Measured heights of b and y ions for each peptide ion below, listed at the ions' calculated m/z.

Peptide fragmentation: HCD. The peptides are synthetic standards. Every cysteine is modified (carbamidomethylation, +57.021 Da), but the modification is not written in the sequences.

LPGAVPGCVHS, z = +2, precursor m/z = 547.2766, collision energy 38
<peaks>
(211.1441, 9%) [b(2)]
(243.1088, 51%) [y(2)]
(268.1656, 11%) [b(3)]
(328.6447, 7%) [y(6)^2+]
(339.2027, 17%) [b(4)]
(342.1772, 9%) [y(3)]
(438.2711, 6%) [b(5)]
(490.7346, 8%) [y(10)^2+]
(502.2079, 5%) [y(4)]
(559.2293, 7%) [y(5)]
(656.2820, 100%) [y(6)]
(752.3760, 1%) [b(8)]
(755.3505, 7%) [y(7)]
(826.3876, 2%) [y(8)]
(883.4091, 11%) [y(9)]
(980.4619, 2%) [y(10)]
</peaks>

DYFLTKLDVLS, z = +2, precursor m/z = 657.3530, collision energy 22
<peaks>
(106.0499, 11%) [y(1)]
(219.1339, 48%) [y(2)]
(279.0975, 50%) [b(2)]
(318.2024, 2%) [y(3)]
(426.1660, 47%) [b(3)]
(433.2293, 2%) [y(4)]
(498.7555, 9%) [b(8)^2+]
(518.3079, 11%) [y(9)^2+]
(539.2500, 14%) [b(4)]
(546.3134, 3%) [y(5)]
(548.2897, 39%) [b(9)^2+]
(604.8317, 22%) [b(10)^2+]
(640.2977, 12%) [b(5)]
(674.4083, 11%) [y(6)]
(768.3926, 2%) [b(6)]
(775.4560, 36%) [y(7)]
(881.4767, 4%) [b(7)]
(888.5400, 31%) [y(8)]
(996.5037, 22%) [b(8)]
(1035.6085, 28%) [y(9)]
(1095.5721, 100%) [b(9)]
(1208.6561, 7%) [b(10)]
</peaks>

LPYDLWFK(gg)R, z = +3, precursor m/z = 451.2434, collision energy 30
<peaks>
(175.1190, 17%) [y(1)]
(211.1441, 10%) [b(2)]
(282.6663, 5%) [y(3)^2+]
(374.2074, 2%) [b(3)]
(375.7059, 2%) [y(4)^2+]
(417.2568, 49%) [y(2)]
(432.2480, 3%) [y(5)^2+]
(489.2344, 53%) [b(4)]
(564.3253, 100%) [y(3)]
(602.3184, 15%) [b(5)]
(619.8195, 20%) [y(8)^2+]
(750.4045, 34%) [y(4)]
(788.3978, 3%) [b(6)]
(863.4886, 14%) [y(5)]
(978.5156, 23%) [y(6)]
(1141.5789, 12%) [y(7)]
</peaks>

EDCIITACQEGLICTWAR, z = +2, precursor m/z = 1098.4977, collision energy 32
<peaks>
(175.1190, 16%) [y(1)]
(245.0768, 6%) [b(2)]
(246.1561, 16%) [y(2)]
(405.1075, 91%) [b(3)]
(432.2354, 14%) [y(3)]
(518.1915, 33%) [b(4)]
(533.2831, 16%) [y(4)]
(631.2756, 6%) [b(5)]
(693.3137, 55%) [y(5)]
(732.3232, 5%) [b(6)]
(806.3978, 37%) [y(6)]
(919.4818, 13%) [y(7)]
(976.5033, 51%) [y(8)]
(1105.5459, 29%) [y(9)]
(1233.6045, 29%) [y(10)]
(1393.6351, 70%) [y(11)]
(1464.6722, 57%) [y(12)]
(1565.7198, 100%) [y(13)]
(1678.8040, 29%) [y(14)]
(1791.8881, 5%) [y(15)]
</peaks>

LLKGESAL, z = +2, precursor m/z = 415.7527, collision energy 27
<peaks>
(132.1019, 100%) [y(1)]
(203.1390, 16%) [y(2)]
(227.1754, 13%) [b(2)]
(290.1711, 1%) [y(3)]
(314.6869, 4%) [b(6)^2+]
(350.2054, 6%) [b(7)^2+]
(412.2918, 2%) [b(4)]
(476.2351, 2%) [y(5)]
(541.3344, 5%) [b(5)]
(604.3301, 86%) [y(6)]
(628.3665, 30%) [b(6)]
(699.4036, 97%) [b(7)]
(717.4141, 41%) [y(7)]
</peaks>

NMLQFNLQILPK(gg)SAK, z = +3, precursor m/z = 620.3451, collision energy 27
<peaks>
(147.1128, 4%) [y(1)]
(218.1499, 1%) [y(2)]
(246.0907, 20%) [b(2)]
(305.1819, 5%) [y(3)]
(322.6899, 11%) [y(5)^2+]
(359.1747, 14%) [b(3)]
(379.2320, 8%) [y(6)^2+]
(487.2333, 7%) [b(4)]
(499.8033, 2%) [y(8)^2+]
(547.3198, 2%) [y(4)]
(556.3453, 1%) [y(9)^2+]
(613.3668, 1%) [y(10)^2+]
(634.3018, 6%) [b(5)]
(644.3726, 100%) [y(5)]
(686.9010, 8%) [y(11)^2+]
(748.3447, 14%) [b(6)]
(750.9303, 9%) [y(12)^2+]
(757.4567, 39%) [y(6)]
(807.4723, 18%) [y(13)^2+]
(861.4287, 8%) [b(7)]
(870.5407, 37%) [y(7)]
(872.9926, 2%) [y(14)^2+]
(989.4873, 10%) [b(8)]
(998.5993, 14%) [y(8)]
(1102.5714, 5%) [b(9)]
(1111.6833, 5%) [y(9)]
(1225.7263, 4%) [y(10)]
(1372.7947, 3%) [y(11)]
</peaks>

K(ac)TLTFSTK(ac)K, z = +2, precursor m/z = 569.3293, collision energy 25
<peaks>
(147.1128, 7%) [y(1)]
(272.1605, 53%) [b(2)]
(317.2183, 7%) [y(2)]
(385.2445, 19%) [b(3)]
(418.2660, 7%) [y(3)]
(486.2922, 10%) [b(4)]
(505.2980, 25%) [y(4)]
(633.3607, 4%) [b(5)]
(652.3665, 37%) [y(5)]
(720.3926, 2%) [b(6)]
(753.4141, 65%) [y(6)]
(866.4982, 100%) [y(7)]
(967.5459, 29%) [y(8)]
(991.5459, 2%) [b(8)]
</peaks>

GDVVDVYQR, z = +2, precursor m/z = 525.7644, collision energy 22
<peaks>
(173.0557, 4%) [b(2)]
(175.1190, 5%) [y(1)]
(272.1241, 58%) [b(3)]
(303.1775, 6%) [y(2)]
(371.1925, 22%) [b(4)]
(390.2060, 7%) [y(6)^2+]
(439.7402, 14%) [y(7)^2+]
(466.2408, 29%) [y(3)]
(486.2195, 9%) [b(5)]
(565.3093, 18%) [y(4)]
(585.2878, 9%) [b(6)]
(680.3362, 100%) [y(5)]
(748.3512, 2%) [b(7)]
(779.4046, 58%) [y(6)]
(876.4098, 1%) [b(8)]
(878.4730, 4%) [y(7)]
</peaks>

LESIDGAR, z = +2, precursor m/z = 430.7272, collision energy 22
<peaks>
(243.1339, 51%) [b(2)]
(303.1775, 6%) [y(3)]
(309.6639, 1%) [y(6)^2+]
(330.1660, 9%) [b(3)]
(418.2045, 29%) [y(4)]
(531.2885, 10%) [y(5)]
(618.3206, 100%) [y(6)]
(747.3632, 16%) [y(7)]
</peaks>

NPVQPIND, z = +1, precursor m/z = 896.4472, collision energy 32
<peaks>
(212.1030, 57%) [b(2)]
(248.0877, 43%) [y(2)]
(311.1714, 100%) [b(3)]
(361.1718, 7%) [y(3)]
(439.2299, 67%) [b(4)]
(458.2245, 93%) [y(4)]
(536.2827, 6%) [b(5)]
(586.2831, 15%) [y(5)]
(649.3668, 3%) [b(6)]
(782.4043, 7%) [y(7)]
</peaks>

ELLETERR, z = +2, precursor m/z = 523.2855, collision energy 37
<peaks>
(175.1190, 100%) [y(1)]
(243.1339, 100%) [b(2)]
(281.1588, 41%) [y(4)^2+]
(331.2201, 42%) [y(2)]
(345.6801, 9%) [y(5)^2+]
(356.2180, 11%) [b(3)]
(402.2221, 46%) [y(6)^2+]
(458.7642, 66%) [y(7)^2+]
(460.2627, 5%) [y(3)]
(485.2606, 5%) [b(4)]
(561.3104, 20%) [y(4)]
(586.3083, 3%) [b(5)]
(690.3529, 24%) [y(5)]
(803.4370, 24%) [y(6)]
(871.4520, 18%) [b(7)]
(916.5211, 2%) [y(7)]
</peaks>

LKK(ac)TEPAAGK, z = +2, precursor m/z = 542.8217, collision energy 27
<peaks>
(147.1128, 11%) [y(1)]
(204.1343, 20%) [y(2)]
(242.1863, 33%) [b(2)]
(275.1714, 7%) [y(3)]
(412.2918, 25%) [b(3)]
(422.2322, 8%) [y(8)^2+]
(443.2613, 33%) [y(5)]
(486.2797, 51%) [y(9)^2+]
(513.3395, 3%) [b(4)]
(572.3038, 9%) [y(6)]
(642.3821, 14%) [b(5)]
(673.3515, 44%) [y(7)]
(810.4720, 4%) [b(7)]
(843.4570, 100%) [y(8)]
(881.5091, 12%) [b(8)]
(971.5520, 2%) [y(9)]
</peaks>

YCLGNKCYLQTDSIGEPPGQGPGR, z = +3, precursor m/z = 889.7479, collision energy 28
<peaks>
(175.1190, 1%) [y(1)]
(324.1013, 14%) [b(2)]
(329.1932, 3%) [y(3)]
(334.6774, 6%) [y(7)^2+]
(383.2037, 60%) [y(8)^2+]
(386.2146, 8%) [y(4)]
(437.1853, 5%) [b(3)]
(494.2068, 1%) [b(4)]
(514.2732, 1%) [y(5)]
(571.2947, 4%) [y(6)]
(608.2497, 2%) [b(5)]
(650.7943, 5%) [b(10)^2+]
(668.3475, 14%) [y(7)]
(701.3181, 3%) [b(11)^2+]
(736.3447, 5%) [b(6)]
(758.8316, 5%) [b(12)^2+]
(765.4002, 100%) [y(8)]
(802.3476, 6%) [b(13)^2+]
(887.4004, 1%) [b(15)^2+]
(894.4428, 10%) [y(9)]
(896.3753, 2%) [b(7)]
(951.4643, 59%) [y(10)]
(1059.4386, 6%) [b(8)]
(1064.5483, 7%) [y(11)]
(1151.5803, 7%) [y(12)]
(1172.5227, 10%) [b(9)]
(1266.6073, 4%) [y(13)]
(1300.5813, 5%) [b(10)]
(1367.6550, 5%) [y(14)]
(1516.6559, 1%) [b(12)]
(1902.8361, 3%) [b(16)]
</peaks>

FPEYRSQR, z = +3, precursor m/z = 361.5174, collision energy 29
<peaks>
(175.1190, 8%) [y(1)]
(355.1906, 49%) [y(5)^2+]
(390.2096, 5%) [y(3)]
(419.7119, 45%) [y(6)^2+]
(468.2383, 100%) [y(7)^2+]
</peaks>